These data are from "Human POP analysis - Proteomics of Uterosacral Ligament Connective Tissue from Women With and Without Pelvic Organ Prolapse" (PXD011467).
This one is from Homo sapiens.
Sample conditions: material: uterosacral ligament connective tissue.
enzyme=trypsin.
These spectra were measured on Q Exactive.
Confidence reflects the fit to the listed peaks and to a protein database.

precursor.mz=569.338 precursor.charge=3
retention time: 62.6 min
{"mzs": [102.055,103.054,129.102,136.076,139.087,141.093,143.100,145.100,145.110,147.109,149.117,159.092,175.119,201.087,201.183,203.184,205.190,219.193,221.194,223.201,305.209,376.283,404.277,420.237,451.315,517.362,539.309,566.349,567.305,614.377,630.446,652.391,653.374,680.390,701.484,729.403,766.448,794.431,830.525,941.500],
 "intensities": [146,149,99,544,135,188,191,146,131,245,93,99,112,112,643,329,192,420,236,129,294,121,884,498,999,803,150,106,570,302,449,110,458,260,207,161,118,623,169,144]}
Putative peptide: [iTRAQ8plex]-VILAEFDYK[iTRAQ8plex] (very high)
Modified residues: an iTRAQ 8-plex tag on the N-terminus and an iTRAQ 8-plex tag on K9 | Chemical formula: C67[13C]14H128N16[15N]2O21 | Monoisotopic mass: 1704.9912 Da | Explained intensity: 43% | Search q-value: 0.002 | Source protein: Sulfide:quinone oxidoreductase, mitochondrial (SQOR, Q9Y6N5) | Position in protein: 388-396 | Species: Homo sapiens
Marked peaks: 102.06 imm E | 136.08 imm Y | 305.21 tag ion | 376.28 a1 | 404.28 b1 | 451.32 y1 | 517.36 b2 | 614.38 y2 | 630.45 b3 | 701.48 b4 | 729.40 y3 | 830.53 b5